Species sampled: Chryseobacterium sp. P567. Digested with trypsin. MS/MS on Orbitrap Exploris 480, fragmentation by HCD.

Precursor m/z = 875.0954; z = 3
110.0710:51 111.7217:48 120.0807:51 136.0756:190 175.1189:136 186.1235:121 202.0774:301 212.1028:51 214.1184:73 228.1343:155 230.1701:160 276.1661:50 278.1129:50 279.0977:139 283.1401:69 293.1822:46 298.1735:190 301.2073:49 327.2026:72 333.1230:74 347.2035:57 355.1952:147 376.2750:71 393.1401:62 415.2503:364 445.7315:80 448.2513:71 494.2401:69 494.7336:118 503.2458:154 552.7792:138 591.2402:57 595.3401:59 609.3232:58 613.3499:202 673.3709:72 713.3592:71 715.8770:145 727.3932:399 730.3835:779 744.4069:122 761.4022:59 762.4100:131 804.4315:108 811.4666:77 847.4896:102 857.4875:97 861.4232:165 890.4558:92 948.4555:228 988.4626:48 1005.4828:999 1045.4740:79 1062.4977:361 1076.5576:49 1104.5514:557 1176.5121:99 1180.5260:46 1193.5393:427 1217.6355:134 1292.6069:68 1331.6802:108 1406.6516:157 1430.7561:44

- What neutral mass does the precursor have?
  By the relation M = (m/z − 1.00728) × 3, M is 2622.264 Da.

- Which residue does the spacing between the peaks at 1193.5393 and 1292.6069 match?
  The step is 99.0676; valine (V) has residue mass 99.0684 and matches it.

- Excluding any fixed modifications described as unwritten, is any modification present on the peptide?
  Yes, the following: a TMT 6/10/11-plex tag on the N-terminus.

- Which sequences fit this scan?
  (tmt)-ANPTNYDVINVMNSMPNATATR - 99%

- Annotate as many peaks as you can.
  b7 = 1005.4828, y7 = 730.3835, b8 = 1104.5514, y11 = 1193.5393, b5 = 727.3932, b2 = 415.2503, y10 = 1062.4977, y9 = 948.4555, b4 = 613.3499, Imm-Y = 136.0756, y8 = 861.4232, whole tag = 230.1701, y13 = 1406.6516, internal IN = 228.1343, internal YD = 279.0977, y1 = 175.1189, b9 = 1217.6355, internal NV-28 = 186.1235, b10 = 1331.6802, y11-17 = 1176.5121, b6 = 890.4558, y10-17 = 1045.4740, internal MNS = 333.1230, internal NV = 214.1184, internal VIN = 327.2026, y4 = 448.2513, y7-17 = 713.3592, internal PNA = 283.1401, y12 = 1292.6069, internal NYD = 393.1401, b4-18 = 595.3401, internal PTNYD = 591.2402, y3 = 347.2035, internal NP = 212.1028, y2 = 276.1661, internal NY = 278.1129, b1 = 301.2073, a8 = 1076.5576, b7-17 = 988.4626, b11 = 1430.7561

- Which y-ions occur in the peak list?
  y1, y2, y3, y4, y7, y8, y9, y10, y11, y12 and y13.